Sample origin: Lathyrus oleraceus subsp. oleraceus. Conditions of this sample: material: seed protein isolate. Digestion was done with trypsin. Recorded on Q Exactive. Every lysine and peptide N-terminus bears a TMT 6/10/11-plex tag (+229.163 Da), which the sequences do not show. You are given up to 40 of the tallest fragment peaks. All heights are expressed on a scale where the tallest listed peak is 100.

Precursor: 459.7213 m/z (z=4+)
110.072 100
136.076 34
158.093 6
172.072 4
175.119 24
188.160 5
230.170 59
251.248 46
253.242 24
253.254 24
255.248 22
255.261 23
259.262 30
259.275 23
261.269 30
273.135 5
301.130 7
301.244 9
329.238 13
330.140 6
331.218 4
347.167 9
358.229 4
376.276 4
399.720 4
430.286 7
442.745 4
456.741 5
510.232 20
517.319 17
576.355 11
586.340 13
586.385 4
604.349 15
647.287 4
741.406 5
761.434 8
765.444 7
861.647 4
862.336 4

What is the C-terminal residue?
The residue is arginine (R).

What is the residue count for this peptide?
14 residues long.

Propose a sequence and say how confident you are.
VTSSHGNNYHYGDR, 0.99

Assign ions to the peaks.
imm H = 110.072, imm Y = 136.076, y1-NH3 = 158.093, internal-GN = 172.072, y1 = 175.119, whole tag = 230.170, internal-YH-CO = 273.135, internal-YH = 301.130, a1 = 301.244, b1 = 329.238, y3-NH3 = 330.140, y3 = 347.167, b6^2 = 399.720, b2 = 430.286, b7^2 = 456.741, y4 = 510.232, b3 = 517.319, a4 = 576.355, b4-H2O = 586.340, b4 = 604.349, y5 = 647.287, b5 = 741.406

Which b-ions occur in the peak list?
b1, b2, b3, b4, b5, b6 and b7.